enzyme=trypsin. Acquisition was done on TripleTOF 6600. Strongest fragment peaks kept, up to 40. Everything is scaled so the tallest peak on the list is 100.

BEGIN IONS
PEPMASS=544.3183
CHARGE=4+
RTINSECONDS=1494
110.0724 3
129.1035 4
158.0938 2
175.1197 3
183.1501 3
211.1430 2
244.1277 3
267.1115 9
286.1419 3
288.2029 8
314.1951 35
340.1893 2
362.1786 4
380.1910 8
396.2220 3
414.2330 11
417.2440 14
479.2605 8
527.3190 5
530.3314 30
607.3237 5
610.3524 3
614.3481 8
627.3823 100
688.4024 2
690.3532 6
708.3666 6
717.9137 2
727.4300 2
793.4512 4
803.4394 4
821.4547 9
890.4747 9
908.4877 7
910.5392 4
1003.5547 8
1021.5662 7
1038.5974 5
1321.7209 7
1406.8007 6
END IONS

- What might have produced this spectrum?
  {"HEIVQTLSLKDGLIPLEIR": "very high"}

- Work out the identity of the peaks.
  110.0724 imm. H, 158.0938 y1-NH3, 175.1197 y1, 183.1501 internal-IP-CO, 211.1430 internal-IP, 244.1277 internal-KD, 267.1115 b2, 286.1419 internal-DGL, 288.2029 y2, 314.1951 y5 2+, 340.1893 internal-PLE, 362.1786 b3-H2O, 380.1910 b3, 414.2330 internal-LKDG, 417.2440 y3, 479.2605 b4, 530.3314 y4, 607.3237 b5, 610.3524 y5-NH3, 627.3823 y5, 690.3532 b6-H2O, 708.3666 b6, 717.9137 b13 2+, 803.4394 b7-H2O, 821.4547 b7, 890.4747 b8-H2O, 908.4877 b8, 1003.5547 b9-H2O, 1021.5662 b9, 1321.7209 b12

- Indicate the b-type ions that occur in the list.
  b2, b3, b4, b5, b6, b7, b8, b9, b12 and b13.

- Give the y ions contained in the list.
  y1, y2, y3, y4 and y5.

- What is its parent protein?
  Methanethiol oxidase (SELENBP1, Q13228, Homo sapiens), residues 236 to 254.

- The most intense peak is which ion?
  The m/z 627.3823 peak is y5, meaning the last 5 residues (PLEIR), charge 1+.